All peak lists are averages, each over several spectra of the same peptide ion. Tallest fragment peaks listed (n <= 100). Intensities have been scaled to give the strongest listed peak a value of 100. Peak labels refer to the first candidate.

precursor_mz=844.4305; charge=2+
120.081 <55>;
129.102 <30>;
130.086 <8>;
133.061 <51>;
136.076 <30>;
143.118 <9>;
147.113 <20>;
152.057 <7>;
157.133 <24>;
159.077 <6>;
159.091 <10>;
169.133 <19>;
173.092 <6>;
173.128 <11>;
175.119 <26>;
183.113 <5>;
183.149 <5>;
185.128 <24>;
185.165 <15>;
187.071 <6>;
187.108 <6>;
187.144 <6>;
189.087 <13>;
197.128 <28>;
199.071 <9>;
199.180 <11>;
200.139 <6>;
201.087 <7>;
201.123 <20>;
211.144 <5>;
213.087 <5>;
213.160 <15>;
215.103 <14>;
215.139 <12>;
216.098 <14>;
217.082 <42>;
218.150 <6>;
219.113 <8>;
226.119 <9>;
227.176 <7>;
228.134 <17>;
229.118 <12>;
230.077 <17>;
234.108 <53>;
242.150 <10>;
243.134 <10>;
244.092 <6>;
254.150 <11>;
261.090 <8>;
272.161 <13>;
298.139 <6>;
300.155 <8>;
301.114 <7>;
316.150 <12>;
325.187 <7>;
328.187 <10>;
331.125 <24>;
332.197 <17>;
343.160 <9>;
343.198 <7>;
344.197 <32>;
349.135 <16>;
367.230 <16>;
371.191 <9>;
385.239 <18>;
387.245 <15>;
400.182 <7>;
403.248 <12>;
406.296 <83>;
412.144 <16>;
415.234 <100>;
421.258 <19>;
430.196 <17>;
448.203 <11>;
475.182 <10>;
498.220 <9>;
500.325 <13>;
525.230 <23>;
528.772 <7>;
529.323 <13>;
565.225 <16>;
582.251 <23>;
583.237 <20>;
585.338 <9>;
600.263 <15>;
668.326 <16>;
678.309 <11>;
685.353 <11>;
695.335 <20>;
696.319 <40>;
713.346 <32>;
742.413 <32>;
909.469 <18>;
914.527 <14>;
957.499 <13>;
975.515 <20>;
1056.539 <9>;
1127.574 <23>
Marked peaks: 133.061 (y1+ +N); 234.108 (y2+ +T); 349.135 (y3+ +D); 448.203 (y4+ +V); 975.515 (y9+); 201.087 (b2+ +EA); 600.263 (b6+); 713.346 (b7+ +I); 909.469 (b9+ +PV); 1056.539 (b10+ +F); 1127.574 (b11+ +A); 216.098 (y2-H2O+); 217.082 (y2-NH3+); 331.125 (y3-H2O+); 430.196 (y4-H2O+); 957.499 (y9-H2O+); 412.144 (b4-H2O+); 525.230 (b5-H2O+); 582.251 (b6-H2O+); 583.237 (b6-NH3+); 695.335 (b7-H2O+); 696.319 (b7-NH3+); 173.092 (a2+); 685.353 (a7+); 298.139 (int VDT-H2O); 301.114 (int ANN[Deamidated]); 316.150 (int VDT); 328.187 (int IVD); 332.197 (int FAI); 343.160 (int NN[Deamidated]L); 344.197 (int PVF); 367.230 (int GIPV); 400.182 (int NN[Deamidated]LG); 415.234 (int PVFA); 120.081 (immonium F)
Peptide candidates:
#1 EANN[Deamidated]LGIPVFAIVDTN - 50%
#2 EAN[Deamidated]NLGIPVFAIVDTN - 45%
The site of the modification is ambiguous.
Protein match: Small ribosomal subunit protein uS2 (rpsB, P0A7V0) | Residues: 175-190

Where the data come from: The biological material was derived from Escherichia coli. For these spectra the fragmentation method was HCD.